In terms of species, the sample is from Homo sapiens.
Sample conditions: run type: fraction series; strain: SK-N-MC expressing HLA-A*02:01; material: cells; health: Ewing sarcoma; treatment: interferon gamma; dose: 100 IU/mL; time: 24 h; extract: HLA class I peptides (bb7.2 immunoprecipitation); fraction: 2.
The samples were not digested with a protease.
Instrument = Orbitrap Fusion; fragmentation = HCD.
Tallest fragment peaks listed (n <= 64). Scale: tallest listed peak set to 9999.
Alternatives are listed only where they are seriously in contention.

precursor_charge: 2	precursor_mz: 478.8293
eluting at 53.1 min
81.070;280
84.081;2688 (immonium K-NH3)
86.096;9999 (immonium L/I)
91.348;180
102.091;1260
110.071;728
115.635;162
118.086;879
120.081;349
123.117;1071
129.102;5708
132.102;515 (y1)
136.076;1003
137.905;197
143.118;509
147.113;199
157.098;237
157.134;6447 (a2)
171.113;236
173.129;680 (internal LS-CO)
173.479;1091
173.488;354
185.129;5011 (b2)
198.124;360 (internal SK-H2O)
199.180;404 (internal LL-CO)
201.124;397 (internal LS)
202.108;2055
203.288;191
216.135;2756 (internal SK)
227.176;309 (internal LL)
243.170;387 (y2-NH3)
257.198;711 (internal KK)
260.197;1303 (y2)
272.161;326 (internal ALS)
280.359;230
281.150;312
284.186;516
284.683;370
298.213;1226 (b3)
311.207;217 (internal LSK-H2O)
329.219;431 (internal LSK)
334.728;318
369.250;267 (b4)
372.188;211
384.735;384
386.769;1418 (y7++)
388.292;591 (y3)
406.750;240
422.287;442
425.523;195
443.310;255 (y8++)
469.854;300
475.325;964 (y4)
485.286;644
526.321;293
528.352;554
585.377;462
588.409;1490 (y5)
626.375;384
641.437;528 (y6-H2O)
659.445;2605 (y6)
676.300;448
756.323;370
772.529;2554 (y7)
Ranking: {"ALLALSKKL": 0.99}
PTMs: none
Mass error: +1.1 ppm
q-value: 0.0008
Protein match: Centrosomal protein of 104 kDa (CEP104, O60308)
Order not fixed by the main ion series: none